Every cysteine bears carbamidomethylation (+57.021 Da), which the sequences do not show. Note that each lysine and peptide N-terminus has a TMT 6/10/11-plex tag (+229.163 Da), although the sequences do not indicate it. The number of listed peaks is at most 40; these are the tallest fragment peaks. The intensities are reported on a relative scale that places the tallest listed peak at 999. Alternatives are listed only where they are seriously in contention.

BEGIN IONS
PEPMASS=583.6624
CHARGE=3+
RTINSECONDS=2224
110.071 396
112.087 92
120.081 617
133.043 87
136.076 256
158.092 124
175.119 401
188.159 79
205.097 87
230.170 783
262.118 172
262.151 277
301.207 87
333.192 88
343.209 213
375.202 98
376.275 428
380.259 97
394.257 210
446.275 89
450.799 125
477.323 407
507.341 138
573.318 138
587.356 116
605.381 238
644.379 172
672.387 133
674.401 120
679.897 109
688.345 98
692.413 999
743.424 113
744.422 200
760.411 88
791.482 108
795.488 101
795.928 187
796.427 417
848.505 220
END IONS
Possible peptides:
  AKEILCNAESR - 0.99
Elemental formula: C68[13C]8H131N19[15N]2O23S; Share of listed intensity explained: 33%; Cleavages seen: 9 of 10; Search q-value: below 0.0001; Neutral mass: 1747.965 Da
Marked peaks: 112.087 imm R-NH3; 133.043 imm C(cam); 158.092 y1-NH3; 175.119 y1; 230.170 whole tag; 262.151 y2; 301.207 b1; 394.257 b3^2; 450.799 b4^2; 507.341 b5^2; 587.356 b6^2; 644.379 b7^2; 679.897 b8^2; 744.422 b9^2

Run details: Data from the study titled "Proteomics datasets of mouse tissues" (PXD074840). Organism: Mus musculus. The sample: strain: C57BL/6N; sex: male and female mixed in TMT set. Protein cleavage by trypsin. MS2 spectra: HCD, acquired on Orbitrap Exploris 240.